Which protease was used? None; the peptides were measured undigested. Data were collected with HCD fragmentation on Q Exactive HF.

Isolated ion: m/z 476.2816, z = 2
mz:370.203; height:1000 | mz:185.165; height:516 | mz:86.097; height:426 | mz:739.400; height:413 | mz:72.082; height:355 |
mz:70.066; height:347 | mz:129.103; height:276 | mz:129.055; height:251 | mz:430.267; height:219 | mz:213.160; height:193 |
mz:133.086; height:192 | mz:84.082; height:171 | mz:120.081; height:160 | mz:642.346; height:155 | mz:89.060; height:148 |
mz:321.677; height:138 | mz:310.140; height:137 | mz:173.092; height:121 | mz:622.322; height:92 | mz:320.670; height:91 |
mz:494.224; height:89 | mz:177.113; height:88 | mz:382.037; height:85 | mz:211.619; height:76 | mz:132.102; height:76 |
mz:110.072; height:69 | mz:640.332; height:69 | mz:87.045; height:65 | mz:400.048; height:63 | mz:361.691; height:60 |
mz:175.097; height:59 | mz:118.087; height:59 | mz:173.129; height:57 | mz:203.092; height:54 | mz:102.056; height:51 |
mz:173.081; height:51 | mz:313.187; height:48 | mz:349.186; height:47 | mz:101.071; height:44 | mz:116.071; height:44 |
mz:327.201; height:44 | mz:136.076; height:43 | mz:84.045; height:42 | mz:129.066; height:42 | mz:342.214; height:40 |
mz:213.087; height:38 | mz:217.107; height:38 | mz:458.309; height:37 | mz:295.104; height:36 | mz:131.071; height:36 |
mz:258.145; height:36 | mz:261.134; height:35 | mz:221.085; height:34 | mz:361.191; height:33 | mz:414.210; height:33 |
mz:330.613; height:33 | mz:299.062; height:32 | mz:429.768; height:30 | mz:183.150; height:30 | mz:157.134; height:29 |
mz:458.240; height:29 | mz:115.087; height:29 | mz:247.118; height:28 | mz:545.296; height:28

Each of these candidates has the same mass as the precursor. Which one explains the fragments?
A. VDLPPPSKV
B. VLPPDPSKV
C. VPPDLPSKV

Answer: B
Number of matched b and y ions: 2 for A, 8 for B and 2 for C.

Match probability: 99%
Assignments: 70.066 = imm P, 72.082 = imm V, 84.082 = imm K-NH3, 86.097 = imm L/I, 118.087 = y1, 185.165 = a2, 213.087 = internal-PD, 213.160 = b2, 310.140 = internal-PPD, 313.187 = internal-PSK, 321.677 = y6(2+), 361.691 = y7-NH3(2+), 370.203 = y7(2+), 430.267 = y4, 494.224 = internal-PPDPS, 545.296 = y5, 622.322 = internal-PPDPSK, 642.346 = y6, 739.400 = y7